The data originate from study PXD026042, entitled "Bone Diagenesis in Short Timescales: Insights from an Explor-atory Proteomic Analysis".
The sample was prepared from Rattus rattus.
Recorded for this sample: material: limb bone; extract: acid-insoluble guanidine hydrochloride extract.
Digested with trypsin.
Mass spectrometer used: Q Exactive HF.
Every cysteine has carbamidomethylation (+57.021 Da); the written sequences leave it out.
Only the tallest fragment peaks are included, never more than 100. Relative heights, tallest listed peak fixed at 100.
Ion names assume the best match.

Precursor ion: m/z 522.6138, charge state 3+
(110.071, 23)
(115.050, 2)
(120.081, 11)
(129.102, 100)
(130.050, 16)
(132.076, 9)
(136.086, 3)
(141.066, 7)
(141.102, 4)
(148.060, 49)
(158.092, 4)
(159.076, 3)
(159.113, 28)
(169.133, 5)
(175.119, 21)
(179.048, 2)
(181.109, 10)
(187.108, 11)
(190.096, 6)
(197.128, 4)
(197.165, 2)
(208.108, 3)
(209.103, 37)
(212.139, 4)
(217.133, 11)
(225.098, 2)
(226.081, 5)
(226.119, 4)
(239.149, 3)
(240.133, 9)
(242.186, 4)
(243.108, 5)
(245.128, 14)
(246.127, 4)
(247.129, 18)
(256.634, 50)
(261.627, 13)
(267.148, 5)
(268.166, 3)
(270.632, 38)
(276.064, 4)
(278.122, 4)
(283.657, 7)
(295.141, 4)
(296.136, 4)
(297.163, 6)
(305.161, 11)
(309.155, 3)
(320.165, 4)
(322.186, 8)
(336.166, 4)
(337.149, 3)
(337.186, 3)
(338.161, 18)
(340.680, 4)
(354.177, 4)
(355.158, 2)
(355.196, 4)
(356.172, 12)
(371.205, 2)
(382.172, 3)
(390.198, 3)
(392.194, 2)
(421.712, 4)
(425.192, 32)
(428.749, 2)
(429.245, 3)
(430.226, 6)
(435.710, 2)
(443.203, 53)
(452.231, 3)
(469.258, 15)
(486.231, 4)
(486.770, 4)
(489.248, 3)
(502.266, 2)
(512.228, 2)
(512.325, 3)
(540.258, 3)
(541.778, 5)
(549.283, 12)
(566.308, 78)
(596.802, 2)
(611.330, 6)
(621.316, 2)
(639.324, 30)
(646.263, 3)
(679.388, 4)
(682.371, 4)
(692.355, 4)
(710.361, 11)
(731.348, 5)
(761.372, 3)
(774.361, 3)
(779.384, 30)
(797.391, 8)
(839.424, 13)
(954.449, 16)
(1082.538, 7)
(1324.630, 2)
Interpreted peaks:
y1 +R 175.12
y2 +F 322.19
y3 +F 469.26
y4 +P 566.31
y4++ 283.66
y5 +I 679.39
y6 +C 839.42
y7 +D 954.45
y8 +K 1082.54
y8++ 541.78
y10 +NQ 1324.63
b2 +IK 242.19
b9++ 549.28
y1-NH3 158.09
y2-NH3 305.16
y3-NH3 452.23
y9-H2O++ 596.80
b7-NH3++ 435.71
int. KNQ 371.21
int. PFF 392.19
int. NQKD 486.23
immonium F 120.08
Likeliest peptide: IKNQKDCIPFFR - near certain
Elemental formula: C71H112N20O18S
Calculated mass: 1564.8184 Da
Mass error: +0.7 ppm
Explained intensity: 22%
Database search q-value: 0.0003
Measured neutral mass: 1564.820 Da
Order not shown by the fragments: I1-K2, N3-Q4